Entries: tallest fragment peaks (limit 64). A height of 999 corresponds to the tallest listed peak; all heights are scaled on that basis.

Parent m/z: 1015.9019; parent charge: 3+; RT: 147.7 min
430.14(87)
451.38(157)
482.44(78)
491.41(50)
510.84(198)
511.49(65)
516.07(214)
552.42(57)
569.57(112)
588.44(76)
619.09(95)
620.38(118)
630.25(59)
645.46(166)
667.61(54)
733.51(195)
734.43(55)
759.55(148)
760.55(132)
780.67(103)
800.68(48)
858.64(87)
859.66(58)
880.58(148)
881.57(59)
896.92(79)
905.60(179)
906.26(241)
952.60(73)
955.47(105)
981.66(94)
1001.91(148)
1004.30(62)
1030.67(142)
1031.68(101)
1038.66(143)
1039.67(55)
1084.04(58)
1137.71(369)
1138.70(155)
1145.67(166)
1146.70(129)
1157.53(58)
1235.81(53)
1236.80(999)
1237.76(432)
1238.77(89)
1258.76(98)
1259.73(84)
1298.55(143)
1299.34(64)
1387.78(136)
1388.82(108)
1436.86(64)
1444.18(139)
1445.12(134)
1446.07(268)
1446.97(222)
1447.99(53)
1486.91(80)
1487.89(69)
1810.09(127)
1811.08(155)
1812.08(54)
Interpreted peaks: 1236.80: b9 | 1237.76: b9 iso1 | 1137.71: b8 | 516.07: y7^2 | 733.51: b4 | 905.60: y14^2 | 1145.67: y8 | 645.46: y3 | 451.38: y1 | 1811.08: y14 iso1 | 1138.70: b8 iso1 | 880.58: b5 | 759.55: y4 | 1038.66: b7 | 1298.55: b22^2 | 1030.67: y7 | 1387.78: y10 | 1146.70: y8 iso1 | 1810.09: y14 | 620.38: b3 | 569.57: b8^2 | 1388.82: y10 iso1 | 955.47: y15^2 | 780.67: b12^2 | 1031.68: y7 iso1 | 1258.76: y9 | 619.09: b9^2 | 981.66: b6 | 858.64: y5 | 430.14: y5^2 | 1259.73: y9 iso1 | 1486.91: y11 | 588.44: y2 | 1487.89: y11 iso1 | 881.57: b5 iso1 | 1157.53: y19^2 | 859.66: y5 iso1 | 1084.04: y18^2 | 734.43: b4 iso1 | 1039.67: b7 iso1 | 667.61: b10^2 | 491.41: b2 | 800.68: y12^2
Best match: [TMTpro]-GEELFTGVVPILVELDGDVNGHK[TMTpro], 99%
Theoretical neutral mass: 3044.6679 Da
Error: +5.2 ppm
Explained intensity: 73%
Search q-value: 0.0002
Protein: Green fluorescent protein (GFP, P42212)
Taxon: Aequorea victoria
Neutral mass: 3044.684 Da

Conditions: The sample material stems from Homo sapiens. Sample conditions: strain: HEK293A; material: cells; extract: streptavidin pulldown of biotinylated proteins; multiplexed conditions: Galphaq(Q209L)-TurboID, Galphaq(wild type)-TurboID, TurboID-CaaX control. Protease for the digest: trypsin. Instrument and fragmentation method: Orbitrap Fusion, CID. Fragment m/z values are accurate only to about 0.5.